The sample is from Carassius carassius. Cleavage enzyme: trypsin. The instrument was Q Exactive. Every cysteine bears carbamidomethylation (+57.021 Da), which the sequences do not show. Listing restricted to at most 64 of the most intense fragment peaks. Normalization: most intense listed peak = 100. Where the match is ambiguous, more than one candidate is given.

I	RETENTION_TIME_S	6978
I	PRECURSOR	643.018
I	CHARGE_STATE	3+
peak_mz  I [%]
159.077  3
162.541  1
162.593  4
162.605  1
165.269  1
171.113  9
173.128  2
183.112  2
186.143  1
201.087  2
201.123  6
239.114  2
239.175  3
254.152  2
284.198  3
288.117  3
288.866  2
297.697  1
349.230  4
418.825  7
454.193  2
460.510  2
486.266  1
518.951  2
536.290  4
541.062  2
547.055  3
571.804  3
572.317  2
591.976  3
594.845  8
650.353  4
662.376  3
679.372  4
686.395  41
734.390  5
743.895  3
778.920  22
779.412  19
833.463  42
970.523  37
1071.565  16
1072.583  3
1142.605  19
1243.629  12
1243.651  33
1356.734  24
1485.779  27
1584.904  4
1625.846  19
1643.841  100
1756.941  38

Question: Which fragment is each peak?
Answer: y8 686.395, y9 833.463, y10 970.523, y11 1071.565, y11^2+ 536.290, y12 1142.605, y12^2+ 571.804, y13 1243.651, y14 1356.734, y15 1485.779, y16^2+ 778.920, y17 1643.841, y18 1756.941, b2 171.113, b3 284.198, y15-18^2+ 734.390, y17-18 1625.846, SA internal 159.077, LS-28 internal 173.128, LS-18 internal 183.112, AE internal 201.087, LS internal 201.123, TH internal 239.114, SAE internal 288.117

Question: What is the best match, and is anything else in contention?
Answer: GLLSAELTATHFGGGGGLLR (99%)

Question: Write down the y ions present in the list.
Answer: y8, y9, y10, y11, y12, y13, y14, y15, y16, y17 and y18.

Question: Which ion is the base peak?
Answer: m/z 1643.841 is assigned as y17, that is, the last 17 residues (SAELTATHFGGGGGLLR), charge 1+.

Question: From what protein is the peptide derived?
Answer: Nucleolar protein 14-like (LOC113076491, A0A6P6N912, Carassius auratus), residues 152 to 171 (not unique: other genes encoding it, 1).

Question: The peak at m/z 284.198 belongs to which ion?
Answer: m/z: 284.198 | Ion: b3 | Description: the first 3 residues (GLL), charge 1+